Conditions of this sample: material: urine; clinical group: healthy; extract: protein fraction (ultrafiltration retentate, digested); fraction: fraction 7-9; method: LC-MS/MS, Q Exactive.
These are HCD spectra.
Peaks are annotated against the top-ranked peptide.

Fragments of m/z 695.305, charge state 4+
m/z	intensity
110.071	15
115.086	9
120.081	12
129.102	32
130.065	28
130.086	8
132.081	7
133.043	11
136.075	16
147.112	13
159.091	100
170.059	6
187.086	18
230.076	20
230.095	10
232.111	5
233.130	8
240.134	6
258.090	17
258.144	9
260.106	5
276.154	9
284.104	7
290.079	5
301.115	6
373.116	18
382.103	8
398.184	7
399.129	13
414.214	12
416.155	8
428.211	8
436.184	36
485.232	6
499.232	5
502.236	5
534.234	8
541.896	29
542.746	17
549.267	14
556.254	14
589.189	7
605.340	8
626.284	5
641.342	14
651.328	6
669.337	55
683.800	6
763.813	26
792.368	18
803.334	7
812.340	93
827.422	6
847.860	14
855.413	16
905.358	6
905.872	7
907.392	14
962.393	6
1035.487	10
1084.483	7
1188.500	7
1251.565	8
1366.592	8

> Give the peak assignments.
imm H 110.071, y1-H2O 129.102, y1-NH3 130.086, imm C(cam) 133.043, y1 147.112, imm W 159.091, internal ND 230.076, internal PC(cam)-CO 230.095, a2 233.130, internal PC(cam) 258.090, y2-H2O 258.144, y2 276.154, internal C(cam)E 290.079, internal NDA 301.115, internal PC(cam)D 373.116, b3 398.184, internal LWN 414.214, internal WND 416.155, b7 2+ 428.211, y3 436.184, b8 2+ 485.232, b4 499.232, b9-NH3 2+ 534.234, y13 3+ 541.896, b9 2+ 542.746, y4 549.267, b5 556.254, internal PC(cam)DSE 589.189, b6-CH4SO 605.340, y10 2+ 626.284, a6 641.342, b6-H2O 651.328, b6 669.337, y11 2+ 683.800, y12 2+ 763.813, y6 792.368, y13-H2O 2+ 803.334, y13 2+ 812.340, a7 827.422, y14 2+ 847.860, b7 855.413, y7 907.392, y16 2+ 962.393, y8 1035.487, b9 1084.483, y10 1251.565, y11 1366.592

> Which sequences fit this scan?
{"M(ox)LHTGLWNDAPC(cam)DSEKDGWIC(cam)EK": "very high"}

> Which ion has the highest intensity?
What appears at m/z 159.091 is imm W, namely the immonium ion of tryptophan.

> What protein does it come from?
C-type lectin domain family 4 member G (CLEC4G, Q6UXB4), residues 267 to 289.

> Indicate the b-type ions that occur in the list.
b3, b4, b5, b6, b7, b8 and b9.

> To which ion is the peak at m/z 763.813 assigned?
Assignment for m/z 763.813: y12 2+, i.e. the last 12 residues (CDSEKDGWICEK), charge 2+.